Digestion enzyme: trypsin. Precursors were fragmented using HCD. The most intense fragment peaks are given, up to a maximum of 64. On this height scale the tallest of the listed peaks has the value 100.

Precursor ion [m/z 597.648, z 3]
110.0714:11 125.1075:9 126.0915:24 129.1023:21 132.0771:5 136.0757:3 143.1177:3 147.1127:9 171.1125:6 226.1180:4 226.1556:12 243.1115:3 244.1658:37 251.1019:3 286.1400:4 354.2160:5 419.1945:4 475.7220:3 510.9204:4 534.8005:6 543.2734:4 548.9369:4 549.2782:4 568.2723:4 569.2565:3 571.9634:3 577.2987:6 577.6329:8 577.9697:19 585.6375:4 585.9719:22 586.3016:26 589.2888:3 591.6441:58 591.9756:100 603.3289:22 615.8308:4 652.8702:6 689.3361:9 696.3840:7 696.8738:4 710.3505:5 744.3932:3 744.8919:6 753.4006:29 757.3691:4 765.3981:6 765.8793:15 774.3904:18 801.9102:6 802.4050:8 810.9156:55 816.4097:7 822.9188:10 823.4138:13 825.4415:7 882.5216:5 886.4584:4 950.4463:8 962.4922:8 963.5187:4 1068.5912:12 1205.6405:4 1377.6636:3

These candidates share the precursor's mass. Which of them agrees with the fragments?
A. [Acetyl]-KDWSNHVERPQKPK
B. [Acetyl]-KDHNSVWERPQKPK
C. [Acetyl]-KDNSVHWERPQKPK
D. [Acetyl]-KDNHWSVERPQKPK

Chosen: C ([Acetyl]-KDNSVHWERPQKPK). Matched fragment ions of the b and y series: 10 for A, 12 for B, 16 for C and 11 for D.

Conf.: 99%
Fragment matches: 110.0714 imm. H; 129.1023 y1-H2O; 143.1177 a1; 147.1127 y1; 171.1125 b1; 226.1180 internal PQ; 226.1556 y2-H2O; 244.1658 y2; 286.1400 b2; 354.2160 internal PQK; 534.8005 y8²⁺; 568.2723 b5-H2O; 569.2565 b5-NH3; 591.6441 precursor-H2O³⁺; 591.9756 precursor-NH3³⁺; 603.3289 y9²⁺; 652.8702 y10²⁺; 696.3840 y11²⁺; 710.3505 b11²⁺; 744.3932 y12-H2O²⁺; 744.8919 y12-NH3²⁺; 753.4006 y12²⁺; 765.3981 b12-H2O²⁺; 765.8793 b12-NH3²⁺; 774.3904 b12²⁺; 801.9102 y13-H2O²⁺; 802.4050 y13-NH3²⁺; 810.9156 y13²⁺; 822.9188 b13²⁺; 823.4138 b13²⁺+i; 882.5216 y7; 1068.5912 y8; 1205.6405 y9